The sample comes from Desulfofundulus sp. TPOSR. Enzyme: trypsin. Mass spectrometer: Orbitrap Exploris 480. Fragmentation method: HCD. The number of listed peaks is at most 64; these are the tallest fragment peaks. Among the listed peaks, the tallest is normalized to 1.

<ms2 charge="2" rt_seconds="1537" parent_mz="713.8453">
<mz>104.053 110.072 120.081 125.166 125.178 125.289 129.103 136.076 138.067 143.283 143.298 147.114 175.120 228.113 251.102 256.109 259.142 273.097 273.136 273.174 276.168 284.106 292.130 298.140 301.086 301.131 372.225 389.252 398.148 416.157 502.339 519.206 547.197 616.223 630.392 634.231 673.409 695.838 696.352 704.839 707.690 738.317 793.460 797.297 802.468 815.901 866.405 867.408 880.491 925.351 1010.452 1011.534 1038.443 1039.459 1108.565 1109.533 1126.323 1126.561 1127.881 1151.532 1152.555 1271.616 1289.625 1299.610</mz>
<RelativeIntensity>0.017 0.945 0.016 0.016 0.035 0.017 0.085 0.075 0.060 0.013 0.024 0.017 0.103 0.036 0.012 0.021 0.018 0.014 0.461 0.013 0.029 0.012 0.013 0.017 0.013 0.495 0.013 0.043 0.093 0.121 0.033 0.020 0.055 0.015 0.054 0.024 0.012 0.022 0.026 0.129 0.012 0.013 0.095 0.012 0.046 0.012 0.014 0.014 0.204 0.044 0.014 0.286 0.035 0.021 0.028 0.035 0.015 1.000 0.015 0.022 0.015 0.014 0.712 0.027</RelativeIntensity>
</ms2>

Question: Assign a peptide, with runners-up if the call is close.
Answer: HYDMSYQILTR
Confidence: 99%
Runners-up: -

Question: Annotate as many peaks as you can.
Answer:
104.053 → imm. M
110.072 → imm. H
136.076 → imm. Y
175.120 → y(1)
251.102 → int SY
259.142 → y(2)-NH3
273.136 → a(2)
276.168 → y(2)
292.130 → int YQ
301.131 → b(2)
372.225 → y(3)-NH3
389.252 → y(3)
398.148 → b(3)-H2O
416.157 → b(3)
502.339 → y(4)
519.206 → a(4)
547.197 → b(4)
616.223 → b(5)-H2O
630.392 → y(5)
634.231 → b(5)
704.839 → parent-H2O++
793.460 → y(6)
797.297 → b(6)
880.491 → y(7)
925.351 → b(7)
1011.534 → y(8)
1038.443 → b(8)
1109.533 → y(9)-NH3
1126.561 → y(9)
1151.532 → b(9)
1271.616 → y(10)-H2O
1289.625 → y(10)

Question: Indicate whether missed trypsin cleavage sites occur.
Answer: No, none.